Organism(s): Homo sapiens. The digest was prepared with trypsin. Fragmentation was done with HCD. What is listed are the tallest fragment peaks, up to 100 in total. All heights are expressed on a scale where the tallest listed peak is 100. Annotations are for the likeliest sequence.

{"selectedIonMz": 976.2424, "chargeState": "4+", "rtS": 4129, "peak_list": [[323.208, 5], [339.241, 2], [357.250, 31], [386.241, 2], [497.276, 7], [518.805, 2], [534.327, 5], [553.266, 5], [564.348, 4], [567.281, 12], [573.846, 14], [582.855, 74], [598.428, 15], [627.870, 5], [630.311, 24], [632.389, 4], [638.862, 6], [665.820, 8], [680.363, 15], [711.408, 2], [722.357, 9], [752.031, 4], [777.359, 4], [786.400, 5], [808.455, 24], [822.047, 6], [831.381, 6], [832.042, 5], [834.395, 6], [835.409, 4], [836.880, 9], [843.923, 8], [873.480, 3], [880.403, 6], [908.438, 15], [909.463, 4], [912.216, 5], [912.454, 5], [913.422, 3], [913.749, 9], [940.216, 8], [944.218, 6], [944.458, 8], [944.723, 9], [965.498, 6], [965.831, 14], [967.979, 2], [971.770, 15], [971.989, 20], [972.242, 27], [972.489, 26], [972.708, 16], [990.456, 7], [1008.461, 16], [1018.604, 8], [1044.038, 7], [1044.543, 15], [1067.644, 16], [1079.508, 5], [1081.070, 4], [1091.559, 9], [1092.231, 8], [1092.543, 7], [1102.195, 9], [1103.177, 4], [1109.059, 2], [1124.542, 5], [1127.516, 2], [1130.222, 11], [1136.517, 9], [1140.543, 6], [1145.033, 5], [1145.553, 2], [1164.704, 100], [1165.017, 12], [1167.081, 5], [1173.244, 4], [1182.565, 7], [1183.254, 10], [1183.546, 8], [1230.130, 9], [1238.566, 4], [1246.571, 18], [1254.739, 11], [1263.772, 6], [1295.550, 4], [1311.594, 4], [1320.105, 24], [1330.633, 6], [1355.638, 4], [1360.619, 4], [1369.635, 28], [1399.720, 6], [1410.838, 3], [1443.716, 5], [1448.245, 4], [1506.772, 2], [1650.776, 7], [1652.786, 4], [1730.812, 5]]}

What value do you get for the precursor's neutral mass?
In daltons, 3900.940, from (m/z − 1.00728) × 4.

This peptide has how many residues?
34 residues in total.

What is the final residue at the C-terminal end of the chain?
Lysine (K)

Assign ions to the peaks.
[(1164.704, "y10"), (582.855, "y10++"), (357.250, "y3"), (1369.635, "b24++"), (972.242, "precursor-NH3++++ M+1"), (972.489, "precursor-NH3++++ M+2"), (630.311, "b5"), (1320.105, "b23++"), (971.989, "precursor-NH3++++"), (1246.571, "b22++"), (1008.461, "b9"), (1067.644, "y9"), (1044.543, "y18++ M+1"), (908.438, "b16++"), (680.363, "internal PPKEDI"), (598.428, "y5"), (965.831, "y25+++ M+1"), (573.846, "y10-H2O++"), (1165.017, "b21++"), (567.281, "internal PPKED"), (1136.517, "b20++"), (1091.559, "y29+++"), (1230.130, "y21++"), (722.357, "b13++"), (1102.195, "b29+++"), (843.923, "b15++"), (665.820, "b12++"), (1044.038, "y18++"), (1182.565, "b31+++"), (990.456, "b9-H2O"), (497.276, "b4-H2O"), (965.498, "y25+++"), (1263.772, "y11"), (880.403, "b23+++"), (831.381, "b22+++"), (834.395, "b7"), (944.218, "y33++++"), (1330.633, "b12"), (553.266, "b10++"), (323.208, "internal PPK"), (786.400, "b14++"), (1443.716, "b13"), (534.327, "y9++"), (1311.594, "b23-NH3++"), (632.389, "y11++"), (1360.619, "b24-H2O++"), (1652.786, "b29++"), (564.348, "internal PPQIK"), (835.409, "b15-NH3++"), (913.422, "b24+++"), (873.480, "y15++"), (1410.838, "y12"), (386.241, "b3"), (339.241, "y3-H2O"), (1127.516, "b20-H2O++"), (711.408, "internal PKEDIK")]

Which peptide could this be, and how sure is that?
1. KEKEN(deam)GFSSPPQIKDEPEDDGYFVPPKEDIKPLK (prob. 99%)